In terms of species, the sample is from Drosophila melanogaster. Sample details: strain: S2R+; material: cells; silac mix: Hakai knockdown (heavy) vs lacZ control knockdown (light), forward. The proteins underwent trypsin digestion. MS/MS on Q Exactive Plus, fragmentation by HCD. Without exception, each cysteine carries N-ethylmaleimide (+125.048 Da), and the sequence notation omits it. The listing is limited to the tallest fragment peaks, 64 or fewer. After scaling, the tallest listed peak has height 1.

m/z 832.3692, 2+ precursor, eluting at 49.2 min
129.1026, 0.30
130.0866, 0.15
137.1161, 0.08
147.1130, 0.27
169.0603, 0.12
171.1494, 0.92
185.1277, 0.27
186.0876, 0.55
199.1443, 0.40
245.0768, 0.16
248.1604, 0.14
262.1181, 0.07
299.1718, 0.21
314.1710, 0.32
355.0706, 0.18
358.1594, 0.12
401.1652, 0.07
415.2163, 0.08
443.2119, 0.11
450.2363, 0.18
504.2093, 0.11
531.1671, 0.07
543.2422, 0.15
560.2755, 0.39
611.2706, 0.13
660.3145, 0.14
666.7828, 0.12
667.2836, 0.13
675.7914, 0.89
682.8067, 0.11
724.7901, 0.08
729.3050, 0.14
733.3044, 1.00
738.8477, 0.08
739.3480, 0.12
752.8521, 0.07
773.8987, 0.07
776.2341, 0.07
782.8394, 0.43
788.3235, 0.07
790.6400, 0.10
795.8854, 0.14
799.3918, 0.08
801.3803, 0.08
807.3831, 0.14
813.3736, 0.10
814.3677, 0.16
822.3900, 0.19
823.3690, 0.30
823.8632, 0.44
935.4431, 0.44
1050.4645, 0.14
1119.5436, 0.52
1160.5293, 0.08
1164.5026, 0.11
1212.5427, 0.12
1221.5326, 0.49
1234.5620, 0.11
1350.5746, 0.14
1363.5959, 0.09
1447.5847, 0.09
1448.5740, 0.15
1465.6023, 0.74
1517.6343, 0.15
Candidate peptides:
1) VVDEGNDQFRCEK	0.90
Precursor mass error: -4.2 ppm; Matched intensity: 66%; Backbone bonds with an ion: 11 of 12; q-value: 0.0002; Source protein: Replication protein A 70 kDa DNA-binding subunit (RPA1, Q24492); Measured neutral mass: 1662.724 Da; Stretches of unproven order: C11-E12
Peak annotations: 129.1026 [y1-H2O]; 130.0866 [y1-NH3]; 147.1130 [y1]; 171.1494 [a2]; 199.1443 [b2]; 245.0768 [internal-DE]; 314.1710 [b3]; 401.1652 [internal-VDEG]; 415.2163 [a4]; 443.2119 [b4]; 504.2093 [y3]; 611.2706 [y9^2+]; 660.3145 [y4]; 666.7828 [y10-H2O^2+]; 667.2836 [y10-NH3^2+]; 675.7914 [y10^2+]; 724.7901 [y11-NH3^2+]; 729.3050 [b7]; 733.3044 [y11^2+]; 782.8394 [y12^2+]; 807.3831 [y5]; 823.3690 [parent-H2O^2+]; 823.8632 [parent-NH3^2+]; 935.4431 [y6]; 1050.4645 [y7]; 1160.5293 [b10]; 1164.5026 [y8]; 1221.5326 [y9]; 1350.5746 [y10]; 1447.5847 [y11-H2O]; 1448.5740 [y11-NH3]; 1465.6023 [y11]; 1517.6343 [b12]